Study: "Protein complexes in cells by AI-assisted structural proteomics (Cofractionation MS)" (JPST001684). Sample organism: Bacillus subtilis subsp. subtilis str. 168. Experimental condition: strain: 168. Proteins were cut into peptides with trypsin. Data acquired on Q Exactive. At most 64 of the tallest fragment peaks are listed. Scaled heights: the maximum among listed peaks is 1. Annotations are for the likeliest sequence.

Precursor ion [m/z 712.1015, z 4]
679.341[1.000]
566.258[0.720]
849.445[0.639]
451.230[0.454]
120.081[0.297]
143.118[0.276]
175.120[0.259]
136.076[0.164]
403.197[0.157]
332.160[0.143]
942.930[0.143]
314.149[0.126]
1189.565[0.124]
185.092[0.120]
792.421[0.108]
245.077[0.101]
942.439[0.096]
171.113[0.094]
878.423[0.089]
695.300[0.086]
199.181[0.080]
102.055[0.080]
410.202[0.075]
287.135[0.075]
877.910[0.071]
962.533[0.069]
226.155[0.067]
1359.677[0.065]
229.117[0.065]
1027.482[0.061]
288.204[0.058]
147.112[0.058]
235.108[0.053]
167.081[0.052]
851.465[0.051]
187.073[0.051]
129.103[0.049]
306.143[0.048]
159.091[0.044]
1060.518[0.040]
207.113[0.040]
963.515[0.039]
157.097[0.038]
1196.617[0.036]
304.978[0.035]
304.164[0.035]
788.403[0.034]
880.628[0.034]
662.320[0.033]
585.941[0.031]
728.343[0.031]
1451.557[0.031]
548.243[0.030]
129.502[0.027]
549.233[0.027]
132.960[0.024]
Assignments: 175.120 (y1 +R), 304.164 (y2 +E), 451.230 (y3 +F), 679.341 (y5 +LD), 792.421 (y6 +I), 849.445 (y7 +G), 962.533 (y8 +L), 185.092 (b2 +PS), 332.160 (b3 +F), 403.197 (b4 +A), 566.258 (b5 +Y), 695.300 (b6 +E), 728.343 (b12^2+), 877.910 (b15^2+ +IAD), 942.439 (b16^2+ +E), 1027.482 (b18^2+ +LG), 287.135 (y2-NH3), 549.233 (y4-NH3), 662.320 (y5-NH3), 1189.565 (y10-NH3), 167.081 (b2-H2O), 314.149 (b3-H2O), 548.243 (b5-H2O), 157.097 (a2), 143.118 (int. LG-CO), 171.113 (int. LG), 187.073 (int. AD), 207.113 (int. SF-CO), 226.155 (int. PK), 229.117 (int. DI), 235.108 (int. SF), 245.077 (int. DE), 306.143 (int. SFA), 102.055 (immonium E), 120.081 (immonium F), 136.076 (immonium Y), 159.091 (immonium W)
Proposed peptide: PSFAYEPKPHWDIADELGILDFER
Assignment confidence: secure
Close rivals: none
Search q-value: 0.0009
Protein's organism: Bacillus subtilis
Neutral mass: 2844.377 Da
Order not shown by the fragments: P1-S2, P7-D12, I13-D15, L20-D21